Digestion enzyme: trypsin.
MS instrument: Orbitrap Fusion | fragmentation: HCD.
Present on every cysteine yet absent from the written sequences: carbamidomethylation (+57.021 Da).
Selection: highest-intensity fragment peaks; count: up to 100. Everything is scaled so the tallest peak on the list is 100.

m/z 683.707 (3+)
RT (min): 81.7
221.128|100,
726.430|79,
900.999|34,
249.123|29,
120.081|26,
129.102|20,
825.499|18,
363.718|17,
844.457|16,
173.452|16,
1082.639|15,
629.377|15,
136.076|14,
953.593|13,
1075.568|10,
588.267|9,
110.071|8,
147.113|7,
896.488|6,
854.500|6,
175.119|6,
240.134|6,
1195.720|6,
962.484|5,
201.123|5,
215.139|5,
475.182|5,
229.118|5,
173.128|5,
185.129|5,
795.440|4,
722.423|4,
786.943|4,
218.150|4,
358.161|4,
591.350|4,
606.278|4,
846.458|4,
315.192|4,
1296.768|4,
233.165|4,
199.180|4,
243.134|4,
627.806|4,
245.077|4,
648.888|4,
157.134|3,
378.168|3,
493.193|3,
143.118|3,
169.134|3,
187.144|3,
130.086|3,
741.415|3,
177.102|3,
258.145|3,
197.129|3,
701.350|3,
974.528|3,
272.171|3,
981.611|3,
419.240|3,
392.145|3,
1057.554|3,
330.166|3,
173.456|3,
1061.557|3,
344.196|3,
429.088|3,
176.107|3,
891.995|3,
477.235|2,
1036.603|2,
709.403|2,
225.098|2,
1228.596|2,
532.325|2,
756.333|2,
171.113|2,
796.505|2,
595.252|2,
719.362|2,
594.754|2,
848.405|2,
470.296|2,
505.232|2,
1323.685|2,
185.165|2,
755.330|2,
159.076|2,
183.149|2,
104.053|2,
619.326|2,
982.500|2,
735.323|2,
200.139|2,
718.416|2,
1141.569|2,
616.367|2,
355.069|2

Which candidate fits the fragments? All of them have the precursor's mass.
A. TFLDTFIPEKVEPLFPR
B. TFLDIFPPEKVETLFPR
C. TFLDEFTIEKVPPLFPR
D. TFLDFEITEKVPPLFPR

C, which is TFLDEFTIEKVPPLFPR. Looking at matched b and y ions, we get 12 for A, 10 for B, 23 for C and 20 for D.

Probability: 99%
Identified fragments:
120.081: imm F
169.134: internal VP-CO
175.119: y1
187.144: internal TI-CO
197.129: internal VP
201.123: internal LD-CO
215.139: internal TI
221.128: a2
229.118: internal LD
240.134: internal EK-H2O
243.134: internal IE
245.077: internal DE
249.123: b2
258.145: internal EK
272.171: y2
315.192: y5²⁺
344.196: b3-H2O
358.161: internal LDE
363.718: y6²⁺
378.168: internal EFT
392.145: internal DEF
419.240: y3
477.235: b4
493.193: internal DEFT
505.232: internal FLDE
532.325: y4
588.267: b5-H2O
606.278: b5
629.377: y5
648.888: y11²⁺
709.403: y6-NH3
722.423: y12²⁺
726.430: y6
786.943: y13²⁺
825.499: y7
844.457: y14²⁺
891.995: y15-H2O²⁺
900.999: y15²⁺
953.593: y8
974.528: y16²⁺
1082.639: y9
1195.720: y10
1296.768: y11
1323.685: b11
Looks chimeric with: KLVEVGDIISVTGFPFVTK/3 at m/z 683.73, with y1 147.113, b4 470.296, y5 591.350, b7 741.415, y7 795.440, b8 854.500, y8 896.488